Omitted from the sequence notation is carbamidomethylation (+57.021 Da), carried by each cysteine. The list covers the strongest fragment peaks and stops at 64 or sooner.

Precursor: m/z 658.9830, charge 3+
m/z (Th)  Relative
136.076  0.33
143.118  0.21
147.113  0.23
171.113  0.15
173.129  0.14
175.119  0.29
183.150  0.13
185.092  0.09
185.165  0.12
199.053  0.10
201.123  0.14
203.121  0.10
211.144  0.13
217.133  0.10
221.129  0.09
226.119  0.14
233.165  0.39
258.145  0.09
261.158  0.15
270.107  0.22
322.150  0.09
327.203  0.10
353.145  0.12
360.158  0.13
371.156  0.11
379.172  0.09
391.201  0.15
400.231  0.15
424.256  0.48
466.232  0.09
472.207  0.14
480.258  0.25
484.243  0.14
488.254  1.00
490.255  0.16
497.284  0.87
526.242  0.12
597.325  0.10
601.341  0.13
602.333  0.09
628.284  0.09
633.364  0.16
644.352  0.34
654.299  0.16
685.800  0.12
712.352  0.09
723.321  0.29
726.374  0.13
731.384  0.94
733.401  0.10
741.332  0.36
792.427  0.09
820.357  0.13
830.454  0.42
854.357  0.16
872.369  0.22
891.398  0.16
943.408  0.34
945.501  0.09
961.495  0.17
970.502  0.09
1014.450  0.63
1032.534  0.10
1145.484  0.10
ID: (ac)-AAHGFGASMAAMVSFPPQR
Match probability: 99%
Next best: none found
Modified residues: acetylation on the N-terminus
Calculated mass: 1973.9240 Da
Mass error: +1.6 ppm
Intensity explained: 49%
Cleavages seen: 15 of 18
Observed mass: 1973.927 Da
Peak assignments: 175.12 [y1]; 185.09 [b2]; 226.12 [int. PQ]; 322.15 [b3]; 379.17 [b4]; 400.23 [y3]; 472.21 [b10++]; 480.26 [y4-NH3]; 497.28 [y4]; 526.24 [b5]; 644.35 [y5]; 654.30 [b7]; 723.32 [b8-H2O]; 731.38 [y6]; 741.33 [b8]; 830.45 [y7]; 854.36 [b9-H2O]; 872.37 [b9]; 943.41 [b10]; 961.50 [y8]; 1014.45 [b11]; 1032.53 [y9]; 1145.48 [b12]

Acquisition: Material from Homo sapiens was analysed. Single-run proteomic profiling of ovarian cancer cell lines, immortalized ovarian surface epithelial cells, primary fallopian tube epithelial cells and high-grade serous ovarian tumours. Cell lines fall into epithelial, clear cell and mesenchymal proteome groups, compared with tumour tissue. Sample details: material: cell line; strain: OVCAR5. MS/MS fragmentation: HCD.